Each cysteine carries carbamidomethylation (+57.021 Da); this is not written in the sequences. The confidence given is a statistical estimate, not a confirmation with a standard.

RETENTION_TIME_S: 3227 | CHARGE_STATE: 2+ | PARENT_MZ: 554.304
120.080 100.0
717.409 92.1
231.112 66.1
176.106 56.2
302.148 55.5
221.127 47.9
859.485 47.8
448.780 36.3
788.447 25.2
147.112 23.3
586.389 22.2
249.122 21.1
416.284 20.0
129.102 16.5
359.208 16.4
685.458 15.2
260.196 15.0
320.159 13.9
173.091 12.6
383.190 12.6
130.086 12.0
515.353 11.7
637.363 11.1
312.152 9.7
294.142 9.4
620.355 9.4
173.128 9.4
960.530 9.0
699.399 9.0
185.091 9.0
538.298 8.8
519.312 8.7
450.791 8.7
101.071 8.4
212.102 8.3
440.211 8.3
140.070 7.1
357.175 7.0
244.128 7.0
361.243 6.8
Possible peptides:
  FTAAPTGTTIK - 99%
Modifications: none | Formula: C50H82N12O16 | Protein's organism: Homo sapiens
Peaks accounted for:
ion	m/z
imm(F)	120.08
y1-18	129.10
y1-17	130.09
y1	147.11
internal-TA	173.09
a2	221.13
b2-18	231.11
internal-TAA	244.13
b2	249.12
y2	260.20
b3-18	302.15
b3	320.16
internal-PTGT	357.18
y7^2	359.21
y3	361.24
y5	519.31
y6	620.36
y7-18	699.40
y7	717.41
y8	788.45
y9	859.49
y10	960.53

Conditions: Sample origin: Homo sapiens. Sample details: material: cultured cells; method: SILAC triplex (light, medium, heavy), Q Exactive HCD DDA; mixed cell types: embryonic stem cells, embryonic stem cell-derived MSC, bone marrow-derived MSC; extract: cytosolic protein fraction; fraction: 12. Acquired with HCD fragmentation.